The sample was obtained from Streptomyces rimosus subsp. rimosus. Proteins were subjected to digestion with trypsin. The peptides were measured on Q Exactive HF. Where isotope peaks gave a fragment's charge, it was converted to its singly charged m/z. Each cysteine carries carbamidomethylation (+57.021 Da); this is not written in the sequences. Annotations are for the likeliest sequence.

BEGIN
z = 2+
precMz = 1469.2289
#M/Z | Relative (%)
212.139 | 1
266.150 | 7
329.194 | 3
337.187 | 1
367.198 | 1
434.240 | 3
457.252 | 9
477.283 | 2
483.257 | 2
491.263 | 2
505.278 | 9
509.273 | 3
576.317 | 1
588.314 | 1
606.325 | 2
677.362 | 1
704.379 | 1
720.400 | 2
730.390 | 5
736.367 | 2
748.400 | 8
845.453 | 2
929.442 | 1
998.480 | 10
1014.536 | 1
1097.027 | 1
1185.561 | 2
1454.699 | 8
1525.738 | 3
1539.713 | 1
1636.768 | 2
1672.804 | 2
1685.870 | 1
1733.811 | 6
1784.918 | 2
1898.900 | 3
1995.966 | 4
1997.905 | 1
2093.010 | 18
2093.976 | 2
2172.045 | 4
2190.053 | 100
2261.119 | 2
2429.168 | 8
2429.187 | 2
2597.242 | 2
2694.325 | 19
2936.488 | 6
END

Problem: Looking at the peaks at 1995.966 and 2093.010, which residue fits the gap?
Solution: With a residue mass of 97.053, proline (P) matches the gap of 97.044.

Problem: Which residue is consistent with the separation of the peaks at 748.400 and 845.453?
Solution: The residue mass of proline (P) is 97.053, which matches the gap of 97.053.

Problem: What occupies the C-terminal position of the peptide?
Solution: R (arginine).

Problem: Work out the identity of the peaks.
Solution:
m/z 329.194: y3
m/z 457.252: y5
m/z 929.442: y11
m/z 1185.561: y14
m/z 1454.699: y17
m/z 1525.738: y18
m/z 1672.804: y19
m/z 1898.900: y21
m/z 1995.966: y22
m/z 998.480: y22(2+)
m/z 2093.010: y23
m/z 2190.053: y24
m/z 2429.187: y27
m/z 2694.325: y30
m/z 509.273: b6
m/z 606.325: b7
m/z 677.362: b8
m/z 748.400: b9
m/z 845.453: b10
m/z 2172.045: y24-18
m/z 491.263: b6-18
m/z 588.314: b7-18
m/z 730.390: b9-18
m/z 720.400: a9
m/z 266.150: PPA internal
m/z 337.187: PAPA internal
m/z 367.198: ATPP internal
m/z 434.240: PPAPA internal
m/z 505.278: PPAPAA internal

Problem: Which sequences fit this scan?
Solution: AATPPAPAAPPPPEFAPTAGQAGASAADGAPGR
Assignment confidence: 0.99
Other possibilities: none found

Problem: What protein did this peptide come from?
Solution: Serine protease HhoA (hhoA2, A0ABY3Z3X9), residues 98 to 130.